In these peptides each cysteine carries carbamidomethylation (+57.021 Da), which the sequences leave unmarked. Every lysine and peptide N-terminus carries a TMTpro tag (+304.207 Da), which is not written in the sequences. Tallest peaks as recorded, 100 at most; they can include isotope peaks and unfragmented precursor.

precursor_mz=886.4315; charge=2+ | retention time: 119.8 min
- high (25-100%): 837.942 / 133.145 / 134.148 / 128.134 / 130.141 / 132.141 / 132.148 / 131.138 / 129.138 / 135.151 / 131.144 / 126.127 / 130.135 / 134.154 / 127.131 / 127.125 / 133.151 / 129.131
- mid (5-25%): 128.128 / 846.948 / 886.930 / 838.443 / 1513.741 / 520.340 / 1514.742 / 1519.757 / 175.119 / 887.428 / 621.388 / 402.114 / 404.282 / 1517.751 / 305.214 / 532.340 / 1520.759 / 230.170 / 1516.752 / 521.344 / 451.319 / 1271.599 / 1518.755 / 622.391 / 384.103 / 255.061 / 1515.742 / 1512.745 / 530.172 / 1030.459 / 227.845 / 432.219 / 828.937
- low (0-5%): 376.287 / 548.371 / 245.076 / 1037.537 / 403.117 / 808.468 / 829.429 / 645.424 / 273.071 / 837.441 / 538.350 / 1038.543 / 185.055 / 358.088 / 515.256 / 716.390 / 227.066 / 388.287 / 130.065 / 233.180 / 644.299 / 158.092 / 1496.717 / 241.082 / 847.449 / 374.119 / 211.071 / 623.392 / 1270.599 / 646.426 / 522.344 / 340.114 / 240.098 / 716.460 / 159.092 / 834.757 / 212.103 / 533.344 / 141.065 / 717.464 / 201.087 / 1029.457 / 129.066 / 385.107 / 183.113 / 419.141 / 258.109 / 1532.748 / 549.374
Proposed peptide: VQIAANEET[Phospho]QER - 90%
Modifications: phosphorylation on T9
Formula: C64[13C]7H120N19[15N]2O29P
Calculated mass: 1770.8474 Da
Mass error: +0.6 ppm
Explained intensity: 60%
Backbone bonds with an ion: 6 of 11
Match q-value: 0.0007
Protein's organism: Homo sapiens
Precursor neutral mass: 1770.848 Da
Residues whose order the peaks leave open: A5-T9, Q10-E11
Fragment ions:
  175.119 y1
  432.219 y3
  404.282 b1
  532.340 b2
  645.424 b3
  716.460 b4
  158.092 y1-NH3
  515.256 y4-H3PO4
  644.299 y5-H3PO4
  1029.457 y9-H3PO4
  1270.599 y11-H3PO4
  376.287 a1
  837.441 precursor-H3PO4^2
  305.214 cleaved tag
  126.127 reporter ion
  127.125 reporter ion
  127.131 reporter ion
  128.128 reporter ion
  128.134 reporter ion
  129.131 reporter ion
  129.138 reporter ion
  130.135 reporter ion
  130.141 reporter ion
  131.138 reporter ion
  131.144 reporter ion
  132.141 reporter ion
  132.148 reporter ion
  133.145 reporter ion
  133.151 reporter ion
  134.148 reporter ion
  134.154 reporter ion
  135.151 reporter ion
  533.344 b2 13C
  646.426 b3 13C
  717.464 b4 13C

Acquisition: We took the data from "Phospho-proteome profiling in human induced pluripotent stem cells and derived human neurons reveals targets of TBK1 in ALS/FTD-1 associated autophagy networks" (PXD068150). Sample origin: Homo sapiens. Conditions of this sample: method: TMTpro 18-plex, Orbitrap HCD MS2. Peptides were produced with trypsin as the protease. Ion dissociation was performed by HCD.